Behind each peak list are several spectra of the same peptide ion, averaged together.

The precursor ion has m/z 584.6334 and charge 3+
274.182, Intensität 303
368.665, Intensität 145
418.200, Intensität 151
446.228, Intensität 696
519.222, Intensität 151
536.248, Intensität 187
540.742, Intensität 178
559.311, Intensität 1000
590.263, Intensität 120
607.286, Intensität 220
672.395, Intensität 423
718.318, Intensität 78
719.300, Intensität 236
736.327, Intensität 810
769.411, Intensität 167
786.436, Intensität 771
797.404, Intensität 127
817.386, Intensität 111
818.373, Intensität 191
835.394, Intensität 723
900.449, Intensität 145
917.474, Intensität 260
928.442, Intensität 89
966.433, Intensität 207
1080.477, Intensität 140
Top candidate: QGHNVAEVMNLIGDVR (prob. 0.99)
Modifications: none
Molecular formula: C73H122N24O24S
Matched intensity: 97%
Backbone bonds with an ion: 9 of 15
Stretches of unproven order: Q1-V5, G13-D14, V15-R16
Fragment matches:
ion	m/z
y_2	274.182
y_4	446.228
y_5	559.311
y_6	672.395
y_7	786.436
y_8	917.474
b_5	536.248
b_6	607.286
b_7	736.327
b_7²⁺	368.665
b_8	835.394
b_8²⁺	418.200
b_9	966.433
b_10	1080.477
b_10²⁺	540.742
y_7-NH3	769.411
y_8-NH3	900.449
b_5-NH3	519.222
b_6-NH3	590.263
b_7-H2O	718.318
b_7-NH3	719.300
b_8-H2O	817.386
b_8-NH3	818.373

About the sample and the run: Taxonomy: Zea mays. Peptides were fragmented with CID.